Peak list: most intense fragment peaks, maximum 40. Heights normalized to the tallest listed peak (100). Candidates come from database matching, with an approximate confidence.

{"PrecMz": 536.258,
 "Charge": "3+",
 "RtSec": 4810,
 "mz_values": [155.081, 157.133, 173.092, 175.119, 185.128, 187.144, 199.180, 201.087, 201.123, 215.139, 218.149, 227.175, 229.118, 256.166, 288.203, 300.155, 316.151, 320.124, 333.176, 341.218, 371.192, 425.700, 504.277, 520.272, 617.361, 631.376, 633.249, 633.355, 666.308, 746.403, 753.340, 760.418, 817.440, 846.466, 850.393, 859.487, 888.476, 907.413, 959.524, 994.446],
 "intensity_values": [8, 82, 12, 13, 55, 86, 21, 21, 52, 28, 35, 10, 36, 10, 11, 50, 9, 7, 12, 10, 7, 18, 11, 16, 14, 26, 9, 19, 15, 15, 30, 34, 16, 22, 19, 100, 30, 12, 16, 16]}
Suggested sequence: ALDIAESGPSEGFDAK [high, 99%]
Chemical formula: C69H107N17O27
Theoretical neutral mass: 1605.7522 Da
Intensity explained: 42%
Bond coverage: 9 of 15
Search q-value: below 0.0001
Source protein: Malate dehydrogenase (mdh, Q5LXE1)
Protein positions: 44-59
Species: Ruegeria pomeroyi
Residues whose order the peaks leave open: A1-L2, I4-E6, E11-F13, A15-K16
Assigned peaks: 157.133 a2 | 185.128 b2 | 201.123 y2-NH3 | 218.149 y2 | 300.155 b3 | 316.151 y3-NH3 | 320.124 GFD internal | 333.176 y3 | 425.700 y8^2 | 633.249 PSEGFD internal | 666.308 y6 | 753.340 y7 | 850.393 y8 | 907.413 y9 | 994.446 y10
Probably mixed in: LAAAELSELR, 2+, precursor 536.80. Ions: 175.119 y1 | 256.166 b3 | 288.203 y2 | 504.277 y4 | 617.361 y5 | 746.403 y6 | 817.440 y7 | 888.476 y8

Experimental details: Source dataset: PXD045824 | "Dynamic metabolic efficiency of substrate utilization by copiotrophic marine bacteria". The study's record names Alteromonas macleodii and Ruegeria pomeroyi DSS-3. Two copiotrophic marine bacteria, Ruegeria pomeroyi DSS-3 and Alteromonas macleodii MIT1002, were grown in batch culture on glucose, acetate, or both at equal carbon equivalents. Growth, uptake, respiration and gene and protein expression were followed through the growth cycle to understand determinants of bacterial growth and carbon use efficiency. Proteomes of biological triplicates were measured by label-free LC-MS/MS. Conditions of this sample: strain: DSS-3; material: cells; medium: acetate. Proteins were cut into peptides with trypsin. Spectrometer: Orbitrap Fusion.